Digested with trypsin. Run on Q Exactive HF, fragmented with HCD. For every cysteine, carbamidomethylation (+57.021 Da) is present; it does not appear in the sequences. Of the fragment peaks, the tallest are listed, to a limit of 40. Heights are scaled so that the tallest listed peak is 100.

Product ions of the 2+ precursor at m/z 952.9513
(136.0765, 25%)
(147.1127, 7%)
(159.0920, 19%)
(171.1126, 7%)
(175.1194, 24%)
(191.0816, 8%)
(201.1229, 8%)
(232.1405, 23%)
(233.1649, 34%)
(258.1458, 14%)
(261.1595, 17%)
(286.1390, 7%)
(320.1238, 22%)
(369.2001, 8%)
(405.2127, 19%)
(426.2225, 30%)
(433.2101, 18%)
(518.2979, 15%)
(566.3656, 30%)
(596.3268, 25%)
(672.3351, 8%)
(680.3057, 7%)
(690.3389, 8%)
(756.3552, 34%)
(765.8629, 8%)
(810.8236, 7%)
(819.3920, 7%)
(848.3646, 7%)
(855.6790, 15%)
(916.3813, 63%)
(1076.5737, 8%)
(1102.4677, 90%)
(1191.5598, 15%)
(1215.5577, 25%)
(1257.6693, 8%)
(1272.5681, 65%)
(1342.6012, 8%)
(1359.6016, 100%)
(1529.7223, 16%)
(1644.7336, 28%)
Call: IFDGLSGLWCCGLGHGR - 99%
PTMs: only the fixed ones
Molecular formula: C83H125N25O23S2
Monoisotopic mass: 1903.8822 Da
Error: +3.1 ppm
Neutral mass: 1903.888 Da
Explained peaks:
* 1359.6016 = y12
* 1102.4677 = y9
* 1272.5681 = y11
* 916.3813 = y8
* 756.3552 = y7
* 233.1649 = a2
* 426.2225 = y4
* 1644.7336 = y15
* 596.3268 = y6
* 1215.5577 = y10
* 175.1194 = y1
* 232.1405 = y2
* 320.1238 = internal FDG
* 405.2127 = a4
* 159.0920 = imm W
* 433.2101 = b4
* 261.1595 = b2
* 1529.7223 = y14
* 258.1458 = internal GLS
* 369.2001 = y3
* 672.3351 = b7-18
* 690.3389 = b7
* 201.1229 = internal LS
* 680.3057 = y12^2
* 286.1390 = internal DGL
* 171.1126 = internal GL